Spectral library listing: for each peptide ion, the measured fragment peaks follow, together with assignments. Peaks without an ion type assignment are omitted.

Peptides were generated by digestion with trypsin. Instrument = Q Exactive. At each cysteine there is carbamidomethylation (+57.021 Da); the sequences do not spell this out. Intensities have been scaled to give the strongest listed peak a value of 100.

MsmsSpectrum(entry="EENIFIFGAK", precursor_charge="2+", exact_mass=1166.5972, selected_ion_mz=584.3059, ms2={200.1384: (29, "y2-H2O"), 201.1224: (5, "y2-NH3"), 205.0965: (6, "internal-FG"), 218.1493: (14, "y2"), 226.0816: (5, "internal-EN-H2O"), 228.1334: (12, "internal-NI"), 231.0963: (35, "a2"), 233.1635: (16, "internal-IF-CO"), 241.0809: (47, "b2-H2O"), 244.0910: (5, "internal-EN"), 259.0909: (15, "b2"), 261.1585: (14, "internal-IF"), 275.1701: (47, "y3"), 276.1331: (7, "internal-FGA"), 318.1796: (7, "internal-IFG"), 355.1230: (73, "b3-H2O"), 373.1328: (18, "b3"), 375.2016: (10, "internal-NIF"), 389.2167: (5, "internal-IFGA"), 422.2390: (79, "y4"), 465.2502: (3, "internal-FIFG"), 468.2061: (15, "b4-H2O"), 535.3213: (44, "y5"), 682.3885: (100, "y6"), 795.4745: (16, "y7"), 909.5149: (23, "y8")})
Confidence: 0.99